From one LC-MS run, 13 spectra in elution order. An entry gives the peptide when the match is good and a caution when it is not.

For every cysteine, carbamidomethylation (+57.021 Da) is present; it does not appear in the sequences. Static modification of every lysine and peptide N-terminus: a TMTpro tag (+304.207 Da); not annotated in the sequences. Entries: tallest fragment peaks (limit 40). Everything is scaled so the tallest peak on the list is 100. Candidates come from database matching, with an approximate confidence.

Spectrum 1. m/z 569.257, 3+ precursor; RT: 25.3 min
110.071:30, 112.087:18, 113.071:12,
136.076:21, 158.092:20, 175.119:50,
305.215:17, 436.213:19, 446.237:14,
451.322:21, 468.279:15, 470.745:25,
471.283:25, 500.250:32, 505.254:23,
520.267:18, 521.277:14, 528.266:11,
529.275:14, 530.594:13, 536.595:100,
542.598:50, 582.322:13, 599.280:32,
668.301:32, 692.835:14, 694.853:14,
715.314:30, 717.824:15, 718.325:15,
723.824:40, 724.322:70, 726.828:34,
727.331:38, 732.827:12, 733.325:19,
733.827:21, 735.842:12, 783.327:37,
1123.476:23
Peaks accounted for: 175.12 (y1); 436.21 (y4); 599.28 (y5); 468.28 (b1); 582.32 (b3); 470.75 (b6(2+)); 158.09 (y1-17); 668.30 (y6-98); 783.33 (y7-98); 505.25 (b7-98(2+)); 536.60 (parent-98(3+)); 112.09 (immonium R-17); 136.08 (immonium Y); 305.22 (cleaved tag)
Call: YGGSRDS[Phospho]YSSSR
How sure: almost certain
Chemical formula: C61[13C]7H106N19[15N]2O28P
Peptide ends: one end was not made by the enzyme

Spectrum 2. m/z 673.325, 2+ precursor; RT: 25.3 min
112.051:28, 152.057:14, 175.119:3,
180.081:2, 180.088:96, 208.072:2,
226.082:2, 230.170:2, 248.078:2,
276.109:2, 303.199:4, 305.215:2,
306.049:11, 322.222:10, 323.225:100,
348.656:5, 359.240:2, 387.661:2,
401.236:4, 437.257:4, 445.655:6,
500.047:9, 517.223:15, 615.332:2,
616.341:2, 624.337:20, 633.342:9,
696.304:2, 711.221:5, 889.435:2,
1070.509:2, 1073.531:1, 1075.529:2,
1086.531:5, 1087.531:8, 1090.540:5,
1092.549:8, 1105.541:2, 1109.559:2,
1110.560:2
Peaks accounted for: 175.12 (y1); 359.24 (y3); 616.34 (y5); 889.44 (b6-98); 624.34 (parent-98(2+)); 305.22 (cleaved tag)
Call: S[Phospho]GNSQELAR
How sure: less likely
Runners-up: SGNS[Phospho]QELAR (less likely)
The doubt is over which residue is modified.

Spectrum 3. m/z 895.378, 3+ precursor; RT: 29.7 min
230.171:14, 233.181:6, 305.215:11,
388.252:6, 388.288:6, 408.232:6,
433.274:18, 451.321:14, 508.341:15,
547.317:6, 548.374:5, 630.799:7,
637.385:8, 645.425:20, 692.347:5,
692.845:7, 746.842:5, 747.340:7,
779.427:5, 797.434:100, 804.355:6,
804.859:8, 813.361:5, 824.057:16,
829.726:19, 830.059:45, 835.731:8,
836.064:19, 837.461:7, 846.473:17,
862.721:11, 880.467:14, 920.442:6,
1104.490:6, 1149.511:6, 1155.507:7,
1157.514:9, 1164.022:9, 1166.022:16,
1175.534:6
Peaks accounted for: 451.32 (y1); 508.34 (y2); 637.39 (y3); 880.47 (y5); 433.27 (b1); 547.32 (b2); 920.44 (b6); 692.35 (y9-98(2+)); 1104.49 (b8-98); 630.80 (b9-98(2+)); 305.22 (cleaved tag); 692.85 (y9-98(2+) M+1)
Call: QNGSNDS[Phospho]DRYS[Phospho]DNEEGK with an M+1 precursor
How sure: more likely than not
Runners-up: QNGSNDS[Phospho]DRY[Phospho]SDNEEGK with an M+1 precursor (less likely)
The doubt is over which residue is modified.
Organism: Homo sapiens

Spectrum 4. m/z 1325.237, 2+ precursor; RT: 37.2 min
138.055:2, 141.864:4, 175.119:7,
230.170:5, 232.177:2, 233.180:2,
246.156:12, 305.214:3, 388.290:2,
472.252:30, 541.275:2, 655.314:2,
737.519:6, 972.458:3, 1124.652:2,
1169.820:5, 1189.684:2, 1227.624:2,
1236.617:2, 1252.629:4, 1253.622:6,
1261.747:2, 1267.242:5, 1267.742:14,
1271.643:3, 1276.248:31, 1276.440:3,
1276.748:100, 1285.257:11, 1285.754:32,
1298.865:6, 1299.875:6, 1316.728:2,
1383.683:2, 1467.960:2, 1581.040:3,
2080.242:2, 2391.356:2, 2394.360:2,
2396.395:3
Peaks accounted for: 175.12 (y1); 246.16 (y2); 472.25 (y4); 737.52 (b1); 1169.82 (b2); 1298.87 (b3); 541.28 (y5-98); 655.31 (y6-98); 1252.63 (y12-98); 305.21 (cleaved tag); 1253.62 (y12-98 M+1); 1299.88 (b3 M+1)
Call: KKEPAITSQNS[Phospho]PEAR with an M+1 precursor
How sure: highly likely
Chemical formula: C93[13C]21H194N25[15N]6O37P
Organism: Homo sapiens

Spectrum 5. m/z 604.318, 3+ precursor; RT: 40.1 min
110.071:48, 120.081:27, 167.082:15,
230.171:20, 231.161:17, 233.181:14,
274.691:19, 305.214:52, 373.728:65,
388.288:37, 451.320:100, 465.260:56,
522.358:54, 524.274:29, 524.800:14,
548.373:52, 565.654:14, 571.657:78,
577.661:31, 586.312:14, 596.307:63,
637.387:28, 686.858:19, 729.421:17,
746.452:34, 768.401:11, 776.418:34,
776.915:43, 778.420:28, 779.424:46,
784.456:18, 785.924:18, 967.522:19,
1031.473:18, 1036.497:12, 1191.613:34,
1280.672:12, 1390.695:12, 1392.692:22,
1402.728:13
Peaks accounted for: 451.32 (y1); 522.36 (y2); 637.39 (y3); 784.46 (y4); 231.16 (b1(2+)); 746.45 (b4); 373.73 (b4(2+)); 967.52 (y6-98); 729.42 (b4-17); 465.26 (b6-98(2+)); 1191.61 (b8-98); 596.31 (b8-98(2+)); 571.66 (parent-98(3+)); 120.08 (immonium F); 305.21 (cleaved tag)
Call: RVADNS[Phospho]FDAK
How sure: almost certain
Chemical formula: C63[13C]14H126N17[15N]4O26P
Organism: Homo sapiens
Peptide ends: one end was not made by the enzyme

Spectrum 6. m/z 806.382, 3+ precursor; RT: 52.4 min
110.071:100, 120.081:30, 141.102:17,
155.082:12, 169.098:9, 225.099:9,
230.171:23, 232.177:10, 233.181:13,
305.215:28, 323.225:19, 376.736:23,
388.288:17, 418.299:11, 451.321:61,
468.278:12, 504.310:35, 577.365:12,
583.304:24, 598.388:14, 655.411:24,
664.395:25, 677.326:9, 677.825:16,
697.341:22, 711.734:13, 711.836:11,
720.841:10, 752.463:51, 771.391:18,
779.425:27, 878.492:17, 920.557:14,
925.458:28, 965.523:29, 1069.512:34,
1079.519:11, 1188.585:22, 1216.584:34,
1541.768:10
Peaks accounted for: 451.32 (y1); 468.28 (b1); 583.30 (b2); 925.46 (b6); 1069.51 (b8); 1216.58 (b9); 677.33 (b10(2+)); 720.84 (b11(2+)); 577.37 (y3-98); 664.40 (y4-98); 779.43 (y5-98); 878.49 (y6-98); 965.52 (y7-98); 711.84 (b11-18(2+)); 1188.59 (a9); 225.10 (int(HS)); 110.07 (immonium H); 120.08 (immonium F); 305.22 (cleaved tag); 677.83 (b10(2+) M+1)
Call: YDGGLDSGFHSVDSGS[Phospho]K with an M+1 precursor
How sure: highly likely
Runners-up: YDGGLDSGFHSVDS[Phospho]GSK with an M+1 precursor (less likely)
The doubt is over which residue is modified.
Chemical formula: C89[13C]14H157N22[15N]4O38P
Organism: Homo sapiens

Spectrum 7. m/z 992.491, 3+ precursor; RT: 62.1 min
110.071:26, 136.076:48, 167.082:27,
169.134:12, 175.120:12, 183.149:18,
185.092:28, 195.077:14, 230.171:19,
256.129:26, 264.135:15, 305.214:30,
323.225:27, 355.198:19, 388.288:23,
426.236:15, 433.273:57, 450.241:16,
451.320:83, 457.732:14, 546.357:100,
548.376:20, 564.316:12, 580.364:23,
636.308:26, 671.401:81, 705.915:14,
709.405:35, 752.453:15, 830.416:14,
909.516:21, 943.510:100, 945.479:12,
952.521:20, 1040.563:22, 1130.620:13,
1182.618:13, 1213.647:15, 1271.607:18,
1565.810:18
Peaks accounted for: 175.12 (y1); 433.27 (b1); 546.36 (b2); 1182.62 (y12-98); 1130.62 (b8-18); 136.08 (immonium Y); 305.21 (cleaved tag)
Call: QLPPSYGTYPSPTPLGPGSTS[Phospho]SLER with an M+2 precursor
How sure: less likely
Runners-up: QLPPSYGTYPSPTPLGPGSTSS[Phospho]LER with an M+2 precursor (less likely); QLPPSYGTYPSPTPLGPGS[Phospho]TSSLER with an M+2 precursor (less likely); QLPPSYGTYPSPTPLGPGST[Phospho]SSLER with an M+2 precursor (less likely)
The doubt is over which residue is modified.

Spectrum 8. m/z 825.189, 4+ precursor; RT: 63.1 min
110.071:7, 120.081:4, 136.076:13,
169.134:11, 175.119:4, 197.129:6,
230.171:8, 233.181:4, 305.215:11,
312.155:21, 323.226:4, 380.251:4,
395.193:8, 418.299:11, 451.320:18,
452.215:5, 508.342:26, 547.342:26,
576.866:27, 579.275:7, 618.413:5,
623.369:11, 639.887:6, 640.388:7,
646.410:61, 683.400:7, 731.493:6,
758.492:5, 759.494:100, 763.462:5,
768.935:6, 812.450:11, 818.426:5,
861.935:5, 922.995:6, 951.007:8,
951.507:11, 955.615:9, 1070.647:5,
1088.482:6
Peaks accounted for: 451.32 (y1); 508.34 (y2); 623.37 (y3); 576.87 (y5(2+)); 418.30 (b1); 547.34 (b2); 646.41 (b3); 759.49 (b4); 955.62 (b6); 1070.65 (b7); 639.89 (y7-18(2+)); 683.40 (y8-18(2+)); 768.94 (y10-18(2+)); 812.45 (y11-18(2+)); 618.41 (a3); 169.13 (int(PV-28)); 197.13 (int(PV)); 312.16 (int(PVD)); 136.08 (immonium Y); 305.22 (cleaved tag); 640.39 (y7-18(2+) M+1)
Call: IEVLPVDTGAGGY[Phospho]SGNSGSPKN[Deamidated]GK
How sure: highly likely
Chemical formula: C122[13C]21H233N30[15N]6O49P
Organism: Homo sapiens

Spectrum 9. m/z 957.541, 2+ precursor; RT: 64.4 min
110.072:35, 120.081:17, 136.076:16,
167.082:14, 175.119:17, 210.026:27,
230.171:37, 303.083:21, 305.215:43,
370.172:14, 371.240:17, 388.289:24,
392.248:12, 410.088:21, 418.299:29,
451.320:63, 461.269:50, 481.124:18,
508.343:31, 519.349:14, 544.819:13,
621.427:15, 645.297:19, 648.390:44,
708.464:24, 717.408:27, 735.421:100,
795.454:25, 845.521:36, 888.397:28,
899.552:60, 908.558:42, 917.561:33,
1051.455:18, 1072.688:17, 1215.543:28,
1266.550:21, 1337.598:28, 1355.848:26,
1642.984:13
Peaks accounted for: 451.32 (y1); 508.34 (y2); 621.43 (y3); 708.46 (y4); 845.52 (y5); 392.25 (b1); 461.27 (b2-98); 110.07 (immonium H); 305.22 (cleaved tag)
Call: SS[Phospho]PSVLIHSLGK with an M+1 precursor
How sure: highly likely
Runners-up: SSPS[Phospho]VLIHSLGK with an M+1 precursor (less likely)
The doubt is over which residue is modified.
Chemical formula: C70[13C]14H144N17[15N]4O26P
Organism: Homo sapiens

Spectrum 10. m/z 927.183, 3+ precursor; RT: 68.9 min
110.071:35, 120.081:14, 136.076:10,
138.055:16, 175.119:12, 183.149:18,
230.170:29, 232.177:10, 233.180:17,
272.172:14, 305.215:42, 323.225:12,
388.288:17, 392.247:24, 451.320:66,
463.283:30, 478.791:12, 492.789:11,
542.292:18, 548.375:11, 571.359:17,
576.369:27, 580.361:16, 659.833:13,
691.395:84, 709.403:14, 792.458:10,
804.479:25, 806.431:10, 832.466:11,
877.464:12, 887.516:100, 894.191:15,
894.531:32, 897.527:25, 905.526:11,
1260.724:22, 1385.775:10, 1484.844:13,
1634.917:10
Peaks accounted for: 451.32 (y1); 580.36 (y2); 709.40 (y3); 571.36 (y4(2+)); 1385.78 (y6); 1484.84 (y7); 792.46 (y8(2+)); 897.53 (y10(2+)); 392.25 (b1); 463.28 (b2); 576.37 (b3); 691.40 (b4); 804.48 (b5); 887.52 (b6-98); 548.38 (a3); 894.19 (parent-98(3+)); 305.22 (cleaved tag); 894.53 (parent-98(3+) M+1)
Call: SAIDLT[Phospho]PIVVEDKEEK with an M+1 precursor
How sure: almost certain
Chemical formula: C102[13C]21H208N21[15N]6O41P
Organism: Homo sapiens

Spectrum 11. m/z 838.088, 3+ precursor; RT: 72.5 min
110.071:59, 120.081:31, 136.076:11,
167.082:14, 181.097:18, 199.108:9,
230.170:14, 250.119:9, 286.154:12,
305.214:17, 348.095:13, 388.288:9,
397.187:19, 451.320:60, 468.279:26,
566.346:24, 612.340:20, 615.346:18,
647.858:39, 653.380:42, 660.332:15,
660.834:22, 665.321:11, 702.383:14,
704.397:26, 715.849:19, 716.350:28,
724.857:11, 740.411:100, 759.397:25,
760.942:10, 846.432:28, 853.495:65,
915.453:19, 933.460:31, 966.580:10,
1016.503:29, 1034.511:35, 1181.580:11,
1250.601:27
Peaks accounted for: 451.32 (y1); 566.35 (y2); 653.38 (y3); 740.41 (y4); 853.50 (y5); 966.58 (y6); 468.28 (b1); 615.35 (b2); 702.38 (b3); 759.40 (b4); 846.43 (b5); 933.46 (b6); 1034.51 (b7); 1181.58 (b8); 915.45 (b6-18); 1016.50 (b7-18); 1250.60 (b9-98); 181.10 (int(PT-18)); 199.11 (int(PT)); 120.08 (immonium F); 136.08 (immonium Y); 305.21 (cleaved tag)
Call: YFSGSSTFS[Phospho]PTILSSDK
How sure: highly likely
Chemical formula: C98[13C]14H173N20[15N]4O38P
Organism: Homo sapiens
Peptide ends: one end was not made by the enzyme

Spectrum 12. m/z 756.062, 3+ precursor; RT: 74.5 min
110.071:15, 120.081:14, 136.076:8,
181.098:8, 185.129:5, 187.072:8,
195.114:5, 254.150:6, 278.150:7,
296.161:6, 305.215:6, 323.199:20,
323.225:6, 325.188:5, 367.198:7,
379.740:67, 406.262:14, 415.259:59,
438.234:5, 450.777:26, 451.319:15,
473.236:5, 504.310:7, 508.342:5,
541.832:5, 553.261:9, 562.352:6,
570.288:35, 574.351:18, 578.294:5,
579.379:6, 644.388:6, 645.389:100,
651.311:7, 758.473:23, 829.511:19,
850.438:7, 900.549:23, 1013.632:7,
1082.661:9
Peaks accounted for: 473.24 (y5); 570.29 (y6); 406.26 (b1); 574.35 (b3); 645.39 (b4); 758.47 (b5); 829.51 (b6); 900.55 (b7); 1013.63 (b8); 187.07 (y2-17); 553.26 (y6-17); 1082.66 (b9-98); 185.13 (int(AL)); 195.11 (int(PP)); 278.15 (int(TPP-18)); 296.16 (int(TPP)); 367.20 (int(PPTA)); 438.23 (int(PPTAA)); 305.22 (cleaved tag)
Call: TPAALAALS[Phospho]LTGSGTPPTAAN
How sure: more likely than not
Runners-up: TPAALAALSLTGSGT[Phospho]PPTAAN (less likely); TPAALAALSLTGS[Phospho]GTPPTAAN (less likely); TPAALAALSLT[Phospho]GSGTPPTAAN (less likely)
The doubt is over which residue is modified.
Organism: Homo sapiens

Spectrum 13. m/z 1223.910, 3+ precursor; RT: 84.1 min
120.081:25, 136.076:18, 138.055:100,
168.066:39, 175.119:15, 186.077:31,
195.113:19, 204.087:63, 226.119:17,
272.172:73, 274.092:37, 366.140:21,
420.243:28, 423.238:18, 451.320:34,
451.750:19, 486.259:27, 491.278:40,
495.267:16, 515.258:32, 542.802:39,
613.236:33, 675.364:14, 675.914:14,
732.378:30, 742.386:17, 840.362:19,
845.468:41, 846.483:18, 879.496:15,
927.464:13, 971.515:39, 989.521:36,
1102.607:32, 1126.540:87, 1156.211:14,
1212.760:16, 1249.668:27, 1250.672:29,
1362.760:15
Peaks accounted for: 175.12 (y1); 272.17 (y2); 613.24 (y5); 840.36 (y8); 420.24 (b1); 491.28 (b2); 675.36 (b4); 732.38 (b5); 845.47 (b6); 989.52 (b8); 1102.61 (b9); 1249.67 (b10); 1362.76 (b11); 515.26 (y5-98); 742.39 (y8-98); 927.46 (y10-98); 971.52 (b8-18); 120.08 (immonium F); 1250.67 (b10 M+1)
Call: DAPSGIGSIFLSASELEDGSEEM[Oxidation]GQGAVSSS[Phospho]PR with an M+2 precursor
How sure: more likely than not
Runners-up: DAPSGIGSIFLSASELEDGSEEM[Oxidation]GQGAVS[Phospho]SSPR with an M+2 precursor (less likely); DAPSGIGSIFLSASELEDGSEEM[Oxidation]GQGAVSS[Phospho]SPR with an M+2 precursor (less likely)
The doubt is over which residue is modified.
Organism: Homo sapiens

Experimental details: The sample is from Homo sapiens. Conditions of this sample: strain: HEC-50B; material: cells; time: 12 days culture; extract: phosphopeptides (Fe-NTA enrichment); mixed conditions: wild type and MAPK14 knockout, 2D monolayer and 3D spheroid; fraction: 3. The sample was digested using trypsin. Setup: Orbitrap Exploris 480, HCD.